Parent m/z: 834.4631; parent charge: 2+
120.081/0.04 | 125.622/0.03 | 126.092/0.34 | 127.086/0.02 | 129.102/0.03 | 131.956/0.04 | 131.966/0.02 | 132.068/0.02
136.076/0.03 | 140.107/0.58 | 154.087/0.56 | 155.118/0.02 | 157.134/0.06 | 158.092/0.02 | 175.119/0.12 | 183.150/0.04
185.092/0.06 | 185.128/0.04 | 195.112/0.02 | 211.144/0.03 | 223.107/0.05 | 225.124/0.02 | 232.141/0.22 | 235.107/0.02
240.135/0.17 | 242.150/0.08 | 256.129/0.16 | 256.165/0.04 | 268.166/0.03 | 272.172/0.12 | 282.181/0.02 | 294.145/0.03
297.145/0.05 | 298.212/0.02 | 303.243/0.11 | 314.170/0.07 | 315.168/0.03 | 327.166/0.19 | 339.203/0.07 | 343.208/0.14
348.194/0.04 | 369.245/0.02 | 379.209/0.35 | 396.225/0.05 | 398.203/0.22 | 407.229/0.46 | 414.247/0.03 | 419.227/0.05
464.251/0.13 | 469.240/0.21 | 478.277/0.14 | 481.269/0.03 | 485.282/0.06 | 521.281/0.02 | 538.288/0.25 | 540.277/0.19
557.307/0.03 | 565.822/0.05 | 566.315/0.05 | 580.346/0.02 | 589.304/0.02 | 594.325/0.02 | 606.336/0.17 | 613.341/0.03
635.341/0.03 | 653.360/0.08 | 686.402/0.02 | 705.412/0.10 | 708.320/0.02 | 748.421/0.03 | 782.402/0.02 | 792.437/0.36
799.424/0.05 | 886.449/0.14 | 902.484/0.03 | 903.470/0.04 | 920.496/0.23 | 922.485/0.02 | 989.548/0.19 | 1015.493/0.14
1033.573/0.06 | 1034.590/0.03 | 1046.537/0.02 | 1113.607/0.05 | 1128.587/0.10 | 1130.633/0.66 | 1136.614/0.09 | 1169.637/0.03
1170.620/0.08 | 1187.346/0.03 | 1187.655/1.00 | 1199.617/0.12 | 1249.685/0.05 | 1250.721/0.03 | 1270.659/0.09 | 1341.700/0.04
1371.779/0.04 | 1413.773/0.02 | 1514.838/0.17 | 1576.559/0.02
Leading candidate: AIAYLFPSGLFEK(prop)R
Conf.: 40%
Next best: none in contention
Measured neutral mass: 1666.912 Da
Annotation: 920.496 [b(9)], 989.548 [y(8)], 175.119 [y(1)], 1136.614 [y(9)], 1033.573 [b(10)], 157.134 [a(2)], 419.227 [b(4)], 1249.685 [y(10)], 256.165 [b(3)], 185.128 [b(2)], 120.081 [imm(F)], 136.076 [imm(Y)], 748.421 [y(5)], 635.341 [y(4)], 902.484 [b(9)-18], 158.092 [y(1)-17]

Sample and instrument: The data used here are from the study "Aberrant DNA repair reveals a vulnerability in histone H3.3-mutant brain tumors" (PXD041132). Taxon: Homo sapiens. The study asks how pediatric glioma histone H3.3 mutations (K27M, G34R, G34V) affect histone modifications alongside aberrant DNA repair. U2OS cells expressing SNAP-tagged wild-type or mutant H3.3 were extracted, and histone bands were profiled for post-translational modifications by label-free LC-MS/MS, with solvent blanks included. Conditions of this sample: strain: U2OS; material: cells (histone gel bands from total extract). Digestion of the proteins employed trypsin. Spectra were acquired by HCD fragmentation; the instrument was Q Exactive HF.